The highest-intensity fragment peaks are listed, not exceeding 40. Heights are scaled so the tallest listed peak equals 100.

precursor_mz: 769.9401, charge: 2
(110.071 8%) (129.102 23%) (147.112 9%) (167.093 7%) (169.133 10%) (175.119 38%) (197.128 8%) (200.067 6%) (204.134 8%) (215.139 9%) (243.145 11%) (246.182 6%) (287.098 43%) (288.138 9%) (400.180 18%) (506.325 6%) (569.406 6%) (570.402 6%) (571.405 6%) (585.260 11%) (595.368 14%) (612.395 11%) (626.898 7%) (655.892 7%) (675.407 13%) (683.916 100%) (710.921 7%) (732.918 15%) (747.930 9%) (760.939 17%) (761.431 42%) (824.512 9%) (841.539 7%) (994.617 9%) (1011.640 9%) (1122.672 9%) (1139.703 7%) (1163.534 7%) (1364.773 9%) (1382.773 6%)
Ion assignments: 683.916: y12²⁺, 287.098: b2, 761.431: p-NH3²⁺, 175.119: y1, 400.180: b3, 760.939: p-H2O²⁺, 595.368: y5-NH3, 675.407: y12-NH3²⁺, 612.395: y5, 585.260: b5, 994.617: y9-NH3, 1011.640: y9, 1364.773: b12, 215.139: internal IT, 1122.672: y10-NH3, 824.512: y7-NH3, 197.128: internal IT-H2O, 841.539: y7, 1139.703: y10, 626.898: y11²⁺, 506.325: y9²⁺
Ranked matches:
#1 [Carbamidomethyl]-DNIQGITKPAIRR - 0.65
#2 D[Carbamidomethyl]NIQGITKPAIRR - 0.25
The peaks do not settle the modification site.

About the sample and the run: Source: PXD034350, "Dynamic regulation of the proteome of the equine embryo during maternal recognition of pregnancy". The material is from Equus caballus. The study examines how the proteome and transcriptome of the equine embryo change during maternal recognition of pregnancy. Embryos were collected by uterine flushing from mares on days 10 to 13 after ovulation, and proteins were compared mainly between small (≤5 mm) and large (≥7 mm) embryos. The sample: material: embryo (conceptus). The digestion used trypsin. Instrument and fragmentation method: Q Exactive HF, HCD.